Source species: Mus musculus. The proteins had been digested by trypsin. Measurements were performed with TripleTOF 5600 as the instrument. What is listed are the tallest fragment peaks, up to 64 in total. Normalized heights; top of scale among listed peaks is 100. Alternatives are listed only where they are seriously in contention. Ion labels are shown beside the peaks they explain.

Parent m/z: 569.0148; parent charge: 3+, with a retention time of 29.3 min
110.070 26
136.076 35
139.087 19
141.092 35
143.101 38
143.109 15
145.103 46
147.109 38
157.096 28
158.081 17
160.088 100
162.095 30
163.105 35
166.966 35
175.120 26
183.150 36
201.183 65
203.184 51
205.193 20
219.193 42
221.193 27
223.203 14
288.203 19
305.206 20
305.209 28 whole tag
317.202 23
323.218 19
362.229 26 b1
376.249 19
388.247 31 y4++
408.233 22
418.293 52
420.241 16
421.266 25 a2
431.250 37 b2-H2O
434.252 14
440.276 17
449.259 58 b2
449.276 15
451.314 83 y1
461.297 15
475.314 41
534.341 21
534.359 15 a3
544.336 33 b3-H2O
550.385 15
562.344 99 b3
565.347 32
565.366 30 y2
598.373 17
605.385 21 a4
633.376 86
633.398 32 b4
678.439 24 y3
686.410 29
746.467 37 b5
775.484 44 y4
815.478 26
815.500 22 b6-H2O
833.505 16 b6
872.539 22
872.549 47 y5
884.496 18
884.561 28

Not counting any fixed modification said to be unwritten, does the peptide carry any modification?
Yes, namely an iTRAQ 8-plex tag on the N-terminus and an iTRAQ 8-plex tag on K11.

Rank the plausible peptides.
[iTRAQ8plex]-GSLALSPPLNK[iTRAQ8plex] (very high)

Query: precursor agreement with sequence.
With a calculated m/z of 569.0205, the error comes to -9.9 ppm.

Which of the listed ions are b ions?
b1, b2, b3, b4, b5 and b6.